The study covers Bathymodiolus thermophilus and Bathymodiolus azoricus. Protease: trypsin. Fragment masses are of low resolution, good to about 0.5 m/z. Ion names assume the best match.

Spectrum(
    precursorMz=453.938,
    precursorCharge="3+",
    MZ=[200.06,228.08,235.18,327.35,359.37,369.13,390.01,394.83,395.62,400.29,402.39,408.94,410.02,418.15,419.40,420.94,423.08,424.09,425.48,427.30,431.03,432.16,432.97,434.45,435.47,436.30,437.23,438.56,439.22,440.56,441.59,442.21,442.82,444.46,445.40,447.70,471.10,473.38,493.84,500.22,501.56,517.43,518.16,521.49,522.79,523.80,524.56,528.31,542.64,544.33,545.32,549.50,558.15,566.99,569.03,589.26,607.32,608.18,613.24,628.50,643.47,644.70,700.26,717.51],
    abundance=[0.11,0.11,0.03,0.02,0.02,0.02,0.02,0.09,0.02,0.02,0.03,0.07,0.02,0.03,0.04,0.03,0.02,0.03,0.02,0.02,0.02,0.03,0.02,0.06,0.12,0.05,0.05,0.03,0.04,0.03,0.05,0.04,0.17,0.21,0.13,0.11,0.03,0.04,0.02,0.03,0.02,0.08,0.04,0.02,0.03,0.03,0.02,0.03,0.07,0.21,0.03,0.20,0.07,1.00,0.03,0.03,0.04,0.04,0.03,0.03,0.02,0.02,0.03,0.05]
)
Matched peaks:
ion	m/z
y4	473.38
y5	544.33
y6	643.47
y9(2+)	517.43
y10(2+)	566.99
b3	327.35
b6	717.51
b8-H2O(2+)	435.47
a2	200.06
b8(2+) or y8-H2O(2+)	444.46
y5 isotope	545.32
Top candidate: NLVKDFVANIVK [confident, 99%]
Modifications: none
Chemical formula: C63H106N16O17
Monoisotopic mass: 1358.7922 Da
Intensity explained: 45%
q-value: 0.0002
Precursor neutral mass: 1358.792 Da
Residues whose order the peaks leave open: N1-L2, K4-F6, N9-K12